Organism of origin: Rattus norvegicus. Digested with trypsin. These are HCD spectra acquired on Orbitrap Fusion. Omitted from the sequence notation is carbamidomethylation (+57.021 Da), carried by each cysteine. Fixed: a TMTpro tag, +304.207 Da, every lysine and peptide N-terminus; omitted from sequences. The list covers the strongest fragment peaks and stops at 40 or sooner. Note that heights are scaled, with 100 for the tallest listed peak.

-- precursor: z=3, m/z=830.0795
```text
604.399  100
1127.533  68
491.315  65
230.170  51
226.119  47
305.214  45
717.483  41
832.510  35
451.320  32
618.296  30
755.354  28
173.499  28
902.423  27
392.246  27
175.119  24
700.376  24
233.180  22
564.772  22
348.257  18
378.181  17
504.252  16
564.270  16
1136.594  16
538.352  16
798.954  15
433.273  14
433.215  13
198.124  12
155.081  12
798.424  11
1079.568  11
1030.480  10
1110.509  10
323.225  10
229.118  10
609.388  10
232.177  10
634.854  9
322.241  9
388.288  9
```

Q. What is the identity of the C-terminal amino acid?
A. Arginine (R)

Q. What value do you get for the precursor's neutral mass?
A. 2487.217 Da; that is (m/z − 1.00728) times 3.

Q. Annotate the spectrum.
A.
  175.12 y1
  433.22 y4
  504.25 y5
  618.30 y6
  755.35 y7
  378.18 y7(2+)
  902.42 y8
  1030.48 y9
  1127.53 y10
  564.27 y10(2+)
  392.25 b1
  491.32 b2
  604.40 b3
  717.48 b4
  832.51 b5
  1079.57 b7
  1136.59 b8
  1110.51 y10-NH3
  155.08 int(GP)
  198.12 int(PQ-CO)
  226.12 int(PQ)
  229.12 int(ID)
  305.21 cleaved tag
  564.77 y10(2+) iso1

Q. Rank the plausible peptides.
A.
1. SVIIDCSGPQPQFHNAGSNR: near certain, 99%

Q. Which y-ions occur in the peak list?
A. y1, y4, y5, y6, y7, y8, y9 and y10.

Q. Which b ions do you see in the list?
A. b1, b2, b3, b4, b5, b7 and b8.

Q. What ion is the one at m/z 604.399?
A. m/z: 604.399 | Ion: b3 | Description: the first 3 residues (SVI), charge 1+